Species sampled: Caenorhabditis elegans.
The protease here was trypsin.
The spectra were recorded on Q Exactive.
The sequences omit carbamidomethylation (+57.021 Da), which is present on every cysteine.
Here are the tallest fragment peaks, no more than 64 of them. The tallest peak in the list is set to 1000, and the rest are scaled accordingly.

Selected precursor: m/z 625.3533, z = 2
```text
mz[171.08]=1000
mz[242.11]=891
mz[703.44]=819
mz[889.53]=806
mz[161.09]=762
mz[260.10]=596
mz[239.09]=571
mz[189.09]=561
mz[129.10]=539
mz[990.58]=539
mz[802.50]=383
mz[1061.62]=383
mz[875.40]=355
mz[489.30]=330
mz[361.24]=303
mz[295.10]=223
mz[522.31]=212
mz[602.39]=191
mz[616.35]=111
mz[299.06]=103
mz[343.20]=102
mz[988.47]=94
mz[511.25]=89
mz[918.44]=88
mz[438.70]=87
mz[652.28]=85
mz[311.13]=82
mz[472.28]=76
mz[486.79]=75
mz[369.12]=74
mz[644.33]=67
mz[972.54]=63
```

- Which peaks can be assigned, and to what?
  - 361.24: y3
- 489.30: y4
- 602.39: y5
- 703.44: y6
- 802.50: y7
- 889.53: y8
- 990.58: y9
- 1061.62: y10
- 189.09: b2
- 129.10: y1-H2O
- 472.28: y4-NH3
- 486.79: y9-H2O++
- 522.31: y10-H2O++
- 171.08: b2-H2O
- 242.11: b3-H2O
- 161.09: a2
- 616.35: prec-H2O++
- 343.20: internal-TIQ

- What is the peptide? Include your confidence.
  #1 TSATSVTIQITK	near certain, 99%